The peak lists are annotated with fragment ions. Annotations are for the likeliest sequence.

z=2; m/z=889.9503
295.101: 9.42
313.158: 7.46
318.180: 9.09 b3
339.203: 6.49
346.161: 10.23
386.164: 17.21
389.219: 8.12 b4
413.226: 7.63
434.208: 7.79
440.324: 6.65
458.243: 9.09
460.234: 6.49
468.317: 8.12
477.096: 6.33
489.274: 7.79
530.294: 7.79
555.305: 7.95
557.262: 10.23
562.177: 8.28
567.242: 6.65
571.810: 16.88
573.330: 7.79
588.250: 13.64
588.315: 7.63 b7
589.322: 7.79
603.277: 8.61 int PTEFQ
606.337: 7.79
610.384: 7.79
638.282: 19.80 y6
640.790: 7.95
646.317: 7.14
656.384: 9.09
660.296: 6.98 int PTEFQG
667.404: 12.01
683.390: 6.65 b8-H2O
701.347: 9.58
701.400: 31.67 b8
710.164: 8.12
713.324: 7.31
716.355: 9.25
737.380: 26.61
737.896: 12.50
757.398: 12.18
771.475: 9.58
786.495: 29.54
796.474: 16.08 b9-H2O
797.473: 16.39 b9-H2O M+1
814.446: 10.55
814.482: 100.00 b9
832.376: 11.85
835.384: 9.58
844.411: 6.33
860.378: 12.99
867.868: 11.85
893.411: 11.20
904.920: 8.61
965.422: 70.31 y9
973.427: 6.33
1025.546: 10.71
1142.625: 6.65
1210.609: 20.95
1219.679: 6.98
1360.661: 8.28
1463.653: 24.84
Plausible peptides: {"LFGAAGALLPTEFQGAES": "good"}
Backbone bonds with an ion: 6 of 17
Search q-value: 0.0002
Source protein: STAS domain protein (CCNA_00440, A0A0H3C3R0)
Location: 78-95
Species: Caulobacter vibrioides
Neutral mass: 1777.886 Da
Stretches of unproven order: L1-G3, A5-A7, P10-E12, F13-S18

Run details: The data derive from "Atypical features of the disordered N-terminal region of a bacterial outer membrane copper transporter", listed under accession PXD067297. Organism: Caulobacter vibrioides NA1000. Conditions of this sample: strain: NA1000; medium: PYE. Proteolysis: trypsin. Data were collected on timsTOF Pro.